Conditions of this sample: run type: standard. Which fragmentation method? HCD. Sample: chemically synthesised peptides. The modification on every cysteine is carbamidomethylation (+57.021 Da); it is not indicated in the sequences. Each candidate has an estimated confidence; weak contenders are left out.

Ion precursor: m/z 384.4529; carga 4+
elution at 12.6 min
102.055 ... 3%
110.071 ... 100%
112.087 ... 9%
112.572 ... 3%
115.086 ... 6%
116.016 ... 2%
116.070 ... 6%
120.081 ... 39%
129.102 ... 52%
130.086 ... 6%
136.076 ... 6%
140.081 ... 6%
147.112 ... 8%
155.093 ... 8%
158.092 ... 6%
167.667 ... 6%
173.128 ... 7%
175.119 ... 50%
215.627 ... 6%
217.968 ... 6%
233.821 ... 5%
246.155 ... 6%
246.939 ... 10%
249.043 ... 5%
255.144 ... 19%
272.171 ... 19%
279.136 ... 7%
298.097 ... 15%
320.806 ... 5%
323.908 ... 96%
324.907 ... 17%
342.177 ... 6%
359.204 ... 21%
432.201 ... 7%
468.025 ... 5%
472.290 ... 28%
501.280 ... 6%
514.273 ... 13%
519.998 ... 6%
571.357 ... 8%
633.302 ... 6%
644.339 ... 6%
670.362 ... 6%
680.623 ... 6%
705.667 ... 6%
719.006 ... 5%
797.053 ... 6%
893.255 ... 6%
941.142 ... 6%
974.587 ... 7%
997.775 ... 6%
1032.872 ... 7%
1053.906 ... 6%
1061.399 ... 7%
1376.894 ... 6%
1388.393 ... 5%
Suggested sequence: HCSKVNHTVLSPR
How sure: confident, 99%
Modified residues: only the fixed ones | Precursor error: -0.6 ppm | Observed mass: 1533.782 Da | Residues the ladder does not order: H1-C2, S3-H7
Fragment annotation: H immonium (110.071) | y1+ (175.119) | y4+ (472.290) | y3+ (359.204) | y2+ (272.171) | y2-NH3+ (255.144) | b2+ (298.097) | R-NH3 immonium (112.087) | y5+ (571.357) | b7++ (432.201) | y1-NH3+ (158.092) | y3-NH3+ (342.177)